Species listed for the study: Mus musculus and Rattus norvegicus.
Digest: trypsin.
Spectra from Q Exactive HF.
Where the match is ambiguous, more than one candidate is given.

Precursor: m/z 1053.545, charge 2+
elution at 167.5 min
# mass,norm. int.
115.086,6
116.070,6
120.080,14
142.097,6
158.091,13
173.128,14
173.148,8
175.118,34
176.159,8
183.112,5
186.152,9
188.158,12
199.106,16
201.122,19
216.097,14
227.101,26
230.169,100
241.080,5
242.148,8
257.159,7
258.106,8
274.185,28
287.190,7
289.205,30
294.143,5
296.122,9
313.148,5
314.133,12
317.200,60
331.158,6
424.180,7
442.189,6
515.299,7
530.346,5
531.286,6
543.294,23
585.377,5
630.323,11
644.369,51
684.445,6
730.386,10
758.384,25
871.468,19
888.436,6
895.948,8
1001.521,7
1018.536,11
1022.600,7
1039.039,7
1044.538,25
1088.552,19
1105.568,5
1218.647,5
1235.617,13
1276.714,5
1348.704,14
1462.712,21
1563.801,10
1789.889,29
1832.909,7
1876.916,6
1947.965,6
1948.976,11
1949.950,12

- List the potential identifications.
  [+229.1629]-SPESQLFSIEDIQEVR
Conf.: very strong
Lower-ranked matches: none in contention

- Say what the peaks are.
  120.080 imm(F); 158.091 y1-NH3; 173.128 internal-SI-CO; 175.118 y1; 183.112 internal-SI-H2O; 199.106 internal-PE-CO; 201.122 internal-SI; 216.097 internal-SQ; 227.101 internal-PE; 230.169 intact tag; 242.148 internal-QL; 257.159 y2-NH3; 258.106 internal-QE; 274.185 y2; 289.205 a1; 296.122 internal-PES-H2O; 314.133 internal-PES; 317.200 b1; 442.189 internal-PESQ; 515.299 a3; 531.286 y4; 543.294 b3; 630.323 b4; 644.369 y5; 730.386 a5; 758.384 b5; 871.468 b6; 888.436 y7; 1001.521 y8; 1018.536 b7; 1044.538 prec-H2O^2; 1088.552 y9; 1105.568 b8; 1218.647 b9; 1235.617 y10; 1348.704 y11; 1462.712 b11; 1563.801 y13; 1789.889 y15; 1832.909 b14

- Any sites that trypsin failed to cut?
  No missed cleavages.

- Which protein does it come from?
  1-phosphatidylinositol 4,5-bisphosphate phosphodiesterase delta-1 (Plcd1, Q8R3B1, Mus musculus), residues 61 to 76; the same sequence is also encoded elsewhere (other genes: 1).